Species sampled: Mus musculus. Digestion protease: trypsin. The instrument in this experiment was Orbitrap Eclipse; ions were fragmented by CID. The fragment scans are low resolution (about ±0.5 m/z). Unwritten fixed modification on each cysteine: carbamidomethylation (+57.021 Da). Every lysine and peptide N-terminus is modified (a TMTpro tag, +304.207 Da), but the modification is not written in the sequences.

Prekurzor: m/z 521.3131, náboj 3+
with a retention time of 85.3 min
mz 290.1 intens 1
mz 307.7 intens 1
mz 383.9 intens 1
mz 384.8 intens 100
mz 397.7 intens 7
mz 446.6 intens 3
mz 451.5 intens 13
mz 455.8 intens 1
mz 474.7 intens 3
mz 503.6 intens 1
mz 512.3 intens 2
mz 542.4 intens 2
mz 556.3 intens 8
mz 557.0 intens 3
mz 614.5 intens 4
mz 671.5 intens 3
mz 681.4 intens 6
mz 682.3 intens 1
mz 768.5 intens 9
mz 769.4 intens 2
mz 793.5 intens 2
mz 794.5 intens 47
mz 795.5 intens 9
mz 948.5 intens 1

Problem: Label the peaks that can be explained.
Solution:
* 451.5 = y1
* 614.5 = y2
* 671.5 = y3
* 768.5 = y4
* 384.8 = y4^2
* 681.4 = b4
* 794.5 = b5
* 397.7 = b5^2
* 446.6 = b6^2
* 948.5 = b7
* 474.7 = b7^2
* 556.3 = b8^2
* 682.3 = b4+i
* 769.4 = y4+i
* 795.5 = b5+i

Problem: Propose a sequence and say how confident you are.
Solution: {"AFTGLPGYK": "very strong"}